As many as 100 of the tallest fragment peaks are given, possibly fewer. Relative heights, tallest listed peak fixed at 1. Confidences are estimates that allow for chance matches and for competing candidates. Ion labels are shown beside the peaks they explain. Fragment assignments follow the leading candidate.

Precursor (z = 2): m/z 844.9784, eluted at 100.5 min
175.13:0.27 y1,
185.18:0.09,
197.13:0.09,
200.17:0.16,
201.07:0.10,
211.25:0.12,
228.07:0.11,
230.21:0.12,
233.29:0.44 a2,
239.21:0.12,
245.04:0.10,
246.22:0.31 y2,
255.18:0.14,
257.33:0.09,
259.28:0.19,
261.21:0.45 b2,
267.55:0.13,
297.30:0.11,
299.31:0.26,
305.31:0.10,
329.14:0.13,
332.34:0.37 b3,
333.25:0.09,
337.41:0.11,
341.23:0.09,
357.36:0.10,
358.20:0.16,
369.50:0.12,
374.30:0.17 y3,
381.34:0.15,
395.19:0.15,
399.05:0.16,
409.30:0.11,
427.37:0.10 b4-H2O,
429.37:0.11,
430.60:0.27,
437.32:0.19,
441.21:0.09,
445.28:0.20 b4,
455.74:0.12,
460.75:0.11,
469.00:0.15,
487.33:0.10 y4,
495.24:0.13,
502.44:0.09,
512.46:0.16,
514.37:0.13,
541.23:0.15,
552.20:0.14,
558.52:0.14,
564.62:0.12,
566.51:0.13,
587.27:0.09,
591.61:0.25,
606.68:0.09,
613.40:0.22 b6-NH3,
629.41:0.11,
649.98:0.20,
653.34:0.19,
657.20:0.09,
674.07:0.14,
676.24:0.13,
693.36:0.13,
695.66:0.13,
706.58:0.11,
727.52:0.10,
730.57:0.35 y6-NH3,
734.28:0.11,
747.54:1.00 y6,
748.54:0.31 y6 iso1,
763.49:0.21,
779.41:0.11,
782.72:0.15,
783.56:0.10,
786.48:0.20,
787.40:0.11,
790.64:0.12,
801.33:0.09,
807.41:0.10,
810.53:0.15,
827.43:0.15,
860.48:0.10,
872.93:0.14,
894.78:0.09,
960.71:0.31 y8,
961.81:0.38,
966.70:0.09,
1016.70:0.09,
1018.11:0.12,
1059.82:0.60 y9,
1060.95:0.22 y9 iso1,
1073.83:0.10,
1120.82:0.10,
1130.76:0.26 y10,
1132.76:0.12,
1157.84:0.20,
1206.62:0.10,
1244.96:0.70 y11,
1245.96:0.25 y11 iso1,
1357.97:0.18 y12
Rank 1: FLALNAVNVPYLQAR (confidence 99%)
PTMs: none
Calculated monoisotopic mass: 1687.9410 Da
Share of listed intensity explained: 39%
Source protein: McrB-related protein (DR_B0143, Q9RZI5)
Location: 163-177
Protein's organism: Deinococcus radiodurans
Order taken from the database: F1-L2, N8-V9, P10-Y11

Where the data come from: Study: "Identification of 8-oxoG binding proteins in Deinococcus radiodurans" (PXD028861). Sample source (organism): Deinococcus radiodurans R1 = ATCC 13939 = DSM 20539. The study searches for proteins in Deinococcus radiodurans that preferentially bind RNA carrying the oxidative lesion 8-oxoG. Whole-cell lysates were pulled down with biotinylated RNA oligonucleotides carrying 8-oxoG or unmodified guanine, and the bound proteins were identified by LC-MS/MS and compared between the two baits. Sample conditions: strain: R1 (ATCC 13939); material: whole-cell lysate; genotype: wild type; treatment: 8-oxoG-modified RNA bait; medium: TGY; time: harvested at OD600 0.8; extract: RNA affinity pull-down eluate. The protease used was trypsin. The fragments were produced by HCD. Fragment m/z values are accurate only to about 0.5.